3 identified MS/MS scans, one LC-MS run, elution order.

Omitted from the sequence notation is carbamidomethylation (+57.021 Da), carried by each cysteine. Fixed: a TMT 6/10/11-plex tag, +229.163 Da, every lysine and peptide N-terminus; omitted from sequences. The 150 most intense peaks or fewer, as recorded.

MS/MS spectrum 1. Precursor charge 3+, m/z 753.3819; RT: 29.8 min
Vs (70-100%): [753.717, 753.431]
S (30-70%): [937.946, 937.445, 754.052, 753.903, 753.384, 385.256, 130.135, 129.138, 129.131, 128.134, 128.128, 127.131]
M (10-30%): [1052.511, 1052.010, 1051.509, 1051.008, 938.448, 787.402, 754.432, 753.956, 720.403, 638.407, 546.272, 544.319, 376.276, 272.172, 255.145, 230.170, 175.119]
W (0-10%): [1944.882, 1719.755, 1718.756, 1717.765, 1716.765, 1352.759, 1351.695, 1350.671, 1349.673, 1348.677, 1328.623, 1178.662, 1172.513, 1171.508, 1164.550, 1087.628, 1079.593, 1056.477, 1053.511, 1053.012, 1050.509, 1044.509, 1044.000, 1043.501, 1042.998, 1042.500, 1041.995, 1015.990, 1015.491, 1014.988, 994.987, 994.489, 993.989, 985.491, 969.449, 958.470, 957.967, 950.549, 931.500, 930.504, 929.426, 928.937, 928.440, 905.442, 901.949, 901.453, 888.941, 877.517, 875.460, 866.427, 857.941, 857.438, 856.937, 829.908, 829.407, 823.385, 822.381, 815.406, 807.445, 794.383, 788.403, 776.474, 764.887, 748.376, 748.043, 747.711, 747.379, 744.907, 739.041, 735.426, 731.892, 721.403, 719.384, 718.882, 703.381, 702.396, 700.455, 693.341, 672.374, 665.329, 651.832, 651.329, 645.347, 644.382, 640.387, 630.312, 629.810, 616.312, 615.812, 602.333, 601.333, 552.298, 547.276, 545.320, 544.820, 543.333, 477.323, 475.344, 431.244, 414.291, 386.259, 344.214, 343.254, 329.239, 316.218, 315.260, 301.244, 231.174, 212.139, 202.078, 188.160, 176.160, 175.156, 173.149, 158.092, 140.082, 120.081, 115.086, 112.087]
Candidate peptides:
  NSDFEFSDKETDIPR: 99%
Annotation: [(129.13, "reporter ion"), (129.14, "reporter ion"), (130.14, "reporter ion"), (127.13, "reporter ion"), (128.13, "reporter ion"), (128.13, "reporter ion"), (937.95, "b12++ M+1"), (385.26, "y3"), (937.45, "b12++"), (753.38, "precursor+++"), (230.17, "whole tag"), (175.12, "y1"), (544.32, "y7++"), (546.27, "b3"), (255.15, "y2-NH3"), (938.45, "b12++ M+2"), (272.17, "y2"), (822.38, "b5"), (544.82, "y7++ M+1"), (1171.51, "b8"), (120.08, "F immonium"), (857.44, "y12++ M+1"), (747.71, "precursor-NH3+++"), (386.26, "y3 M+1"), (856.94, "y12++"), (703.38, "internal-DKET"), (344.21, "b1"), (1172.51, "b8 M+1"), (994.49, "b13++ M+1"), (718.88, "y10++"), (748.04, "precursor-NH3+++ M+1"), (829.41, "b10++"), (693.34, "b4"), (601.33, "y5"), (993.99, "b13++"), (747.38, "precursor-H2O+++"), (928.94, "b12-NH3++"), (829.91, "b10++ M+1"), (823.39, "b5 M+1"), (547.28, "b3 M+1"), (719.38, "y10++ M+1"), (857.94, "y12++ M+2"), (969.45, "b6"), (905.44, "y13-H2O++"), (764.89, "b9++"), (958.47, "y14++ M+1"), (112.09, "R-NH3 immonium"), (158.09, "y1-NH3"), (928.44, "b12-H2O++"), (602.33, "internal-DKE"), (645.35, "y9++"), (431.24, "b2"), (957.97, "y14++"), (231.17, "whole tag M+1"), (1056.48, "b7"), (545.32, "y7++ M+2"), (994.99, "b13++ M+2"), (748.38, "precursor-NH3+++ M+2"), (316.22, "a1"), (794.38, "a5"), (1087.63, "y7")]
Probable co-eluting peptide: LAEEDPTFTVR (2+), giving b2 414.29, b3 543.33, b4 672.37, y6 720.40, b5 787.40, y10 1164.55

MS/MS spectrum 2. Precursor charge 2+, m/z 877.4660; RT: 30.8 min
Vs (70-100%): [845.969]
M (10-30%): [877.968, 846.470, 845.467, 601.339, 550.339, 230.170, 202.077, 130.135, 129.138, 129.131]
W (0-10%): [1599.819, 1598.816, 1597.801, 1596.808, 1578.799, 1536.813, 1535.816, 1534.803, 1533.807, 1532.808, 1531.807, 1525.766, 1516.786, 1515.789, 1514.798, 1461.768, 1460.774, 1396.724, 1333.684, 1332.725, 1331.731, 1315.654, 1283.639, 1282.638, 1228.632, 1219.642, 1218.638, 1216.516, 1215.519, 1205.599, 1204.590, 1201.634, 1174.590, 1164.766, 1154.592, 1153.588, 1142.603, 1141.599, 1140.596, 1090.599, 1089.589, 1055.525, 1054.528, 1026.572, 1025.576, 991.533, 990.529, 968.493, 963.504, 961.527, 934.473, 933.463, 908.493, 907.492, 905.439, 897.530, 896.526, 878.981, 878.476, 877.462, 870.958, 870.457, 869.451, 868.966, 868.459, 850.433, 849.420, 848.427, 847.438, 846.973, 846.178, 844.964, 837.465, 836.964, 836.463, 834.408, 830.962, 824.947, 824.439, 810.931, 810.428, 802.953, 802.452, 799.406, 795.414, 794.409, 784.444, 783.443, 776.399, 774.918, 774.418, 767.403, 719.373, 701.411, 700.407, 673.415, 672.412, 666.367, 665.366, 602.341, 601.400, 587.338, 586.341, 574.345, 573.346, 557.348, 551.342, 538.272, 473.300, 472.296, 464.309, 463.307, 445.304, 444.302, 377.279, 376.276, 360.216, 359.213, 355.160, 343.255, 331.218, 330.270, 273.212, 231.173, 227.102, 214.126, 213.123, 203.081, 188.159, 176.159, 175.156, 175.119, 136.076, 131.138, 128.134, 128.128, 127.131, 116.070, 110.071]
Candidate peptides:
  EIEVM(ox)LEDSSK: 99%
Annotation: [(129.13, "reporter ion"), (130.14, "reporter ion"), (129.14, "reporter ion"), (845.47, "precursor-CH4SO++"), (230.17, "whole tag"), (550.34, "y3"), (601.34, "b3"), (359.21, "b1"), (127.13, "reporter ion"), (128.13, "reporter ion"), (128.13, "reporter ion"), (672.41, "a4"), (700.41, "b4"), (602.34, "b3 M+1"), (472.30, "b2"), (990.53, "y7-CH4SO"), (877.46, "precursor++"), (376.28, "y1"), (991.53, "y7-CH4SO M+1"), (551.34, "y3 M+1"), (665.37, "y4"), (673.42, "a4 M+1"), (701.41, "b4 M+1"), (794.41, "y5"), (783.44, "b5-CH4SO"), (331.22, "a1"), (1140.60, "b8-CH4SO"), (463.31, "y2"), (444.30, "a2"), (907.49, "y6"), (784.44, "b5-CH4SO M+1"), (666.37, "y4 M+1"), (1218.64, "y9-CH4SO"), (573.35, "a3"), (473.30, "b2 M+1"), (231.17, "whole tag M+1"), (131.14, "reporter ion"), (795.41, "y5 M+1"), (1331.73, "y10-CH4SO"), (360.22, "b1 M+1"), (847.44, "b5"), (896.53, "b6-CH4SO"), (897.53, "b6-CH4SO M+1"), (1025.58, "b7-CH4SO"), (464.31, "y2 M+1"), (574.35, "a3 M+1"), (377.28, "y1 M+1"), (1055.53, "y7 M+1"), (868.46, "precursor-H2O++"), (445.30, "a2 M+1"), (1054.53, "y7"), (1154.59, "y8 M+1"), (1204.59, "b8"), (1153.59, "y8"), (776.40, "y5-H2O"), (1282.64, "y9")]

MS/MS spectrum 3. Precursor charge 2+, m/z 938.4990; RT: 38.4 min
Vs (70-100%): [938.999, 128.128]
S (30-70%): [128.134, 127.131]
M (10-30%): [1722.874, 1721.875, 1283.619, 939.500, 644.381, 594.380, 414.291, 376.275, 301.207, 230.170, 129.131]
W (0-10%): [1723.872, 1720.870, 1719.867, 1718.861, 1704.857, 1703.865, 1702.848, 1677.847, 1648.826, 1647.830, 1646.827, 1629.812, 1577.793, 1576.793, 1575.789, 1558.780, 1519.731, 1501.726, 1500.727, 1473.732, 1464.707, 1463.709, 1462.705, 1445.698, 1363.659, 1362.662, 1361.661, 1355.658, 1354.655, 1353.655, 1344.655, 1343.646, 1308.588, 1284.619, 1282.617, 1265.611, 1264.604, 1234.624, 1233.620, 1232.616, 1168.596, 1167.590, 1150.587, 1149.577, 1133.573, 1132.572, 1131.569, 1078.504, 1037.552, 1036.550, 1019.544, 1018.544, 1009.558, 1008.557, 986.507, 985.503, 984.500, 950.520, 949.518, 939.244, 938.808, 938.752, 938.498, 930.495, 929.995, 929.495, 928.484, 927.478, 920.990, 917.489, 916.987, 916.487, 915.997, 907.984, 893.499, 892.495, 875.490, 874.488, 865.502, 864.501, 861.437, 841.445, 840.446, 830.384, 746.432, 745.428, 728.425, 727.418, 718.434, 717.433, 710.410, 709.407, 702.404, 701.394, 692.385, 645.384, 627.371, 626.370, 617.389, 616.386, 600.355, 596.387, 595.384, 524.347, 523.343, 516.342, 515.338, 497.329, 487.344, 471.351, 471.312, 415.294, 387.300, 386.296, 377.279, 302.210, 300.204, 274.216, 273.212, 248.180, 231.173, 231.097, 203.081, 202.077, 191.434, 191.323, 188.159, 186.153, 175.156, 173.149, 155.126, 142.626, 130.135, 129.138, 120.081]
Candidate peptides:
  AITETFGSMDAFK: 99%
Annotation: [(128.13, "reporter ion"), (127.13, "reporter ion"), (128.13, "reporter ion"), (230.17, "whole tag"), (301.21, "b1"), (594.38, "y3"), (414.29, "b2"), (376.28, "y1"), (129.13, "reporter ion"), (644.38, "b4"), (595.38, "y3 M+1"), (273.21, "a1"), (745.43, "b5"), (129.14, "reporter ion"), (523.34, "y2"), (938.50, "precursor++"), (515.34, "b3"), (984.50, "y7"), (985.50, "y7 M+1"), (130.14, "reporter ion"), (1282.62, "b10"), (386.30, "a2"), (1132.57, "y8 M+1"), (746.43, "b5 M+1"), (709.41, "y4"), (1131.57, "y8"), (645.38, "b4 M+1"), (1232.62, "y9"), (892.50, "b6"), (415.29, "b2 M+1"), (1462.71, "y11"), (302.21, "b1 M+1"), (893.50, "b6 M+1"), (377.28, "y1 M+1"), (949.52, "b7"), (616.39, "a4"), (1036.55, "b8"), (927.48, "y6"), (1037.55, "b8 M+1"), (840.45, "y5"), (950.52, "b7 M+1"), (231.17, "whole tag M+1"), (516.34, "b3 M+1"), (928.48, "y6 M+1"), (524.35, "y2 M+1"), (120.08, "F immonium"), (727.42, "b5-H2O"), (710.41, "y4 M+1"), (1353.66, "b11"), (717.43, "a5"), (841.45, "y5 M+1"), (864.50, "a6"), (1361.66, "y10"), (874.49, "b6-H2O"), (387.30, "a2 M+1"), (626.37, "b4-H2O"), (1168.60, "b9 M+1"), (487.34, "a3"), (875.49, "b6-H2O M+1"), (1500.73, "b12"), (1167.59, "b9"), (865.50, "a6 M+1"), (617.39, "a4 M+1"), (1575.79, "y12"), (986.51, "y7 M+2"), (1133.57, "y8 M+2"), (1150.59, "b9-H2O M+1"), (718.43, "a5 M+1"), (1008.56, "a8"), (274.22, "a1 M+1"), (1019.54, "b8-H2O M+1"), (497.33, "b3-H2O"), (1265.61, "b10-H2O M+1"), (1344.66, "y10-H2O M+1"), (1018.54, "b8-H2O"), (1009.56, "a8 M+1"), (728.43, "b5-H2O M+1"), (627.37, "b4-H2O M+1"), (1149.58, "b9-H2O"), (929.50, "y6 M+2"), (596.39, "y3 M+2"), (692.39, "y4-NH3"), (231.10, "internal-TE"), (1264.60, "b10-H2O"), (1343.65, "y10-H2O")]

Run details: Source species: Chryseobacterium sp. P567. Conditions of this sample: strain: WX1; material: cells; time: 24 h; medium: doxycycline degradation medium. Digestion enzyme: trypsin. The measurements used Orbitrap Exploris 480 as the mass spectrometer and HCD for fragmentation.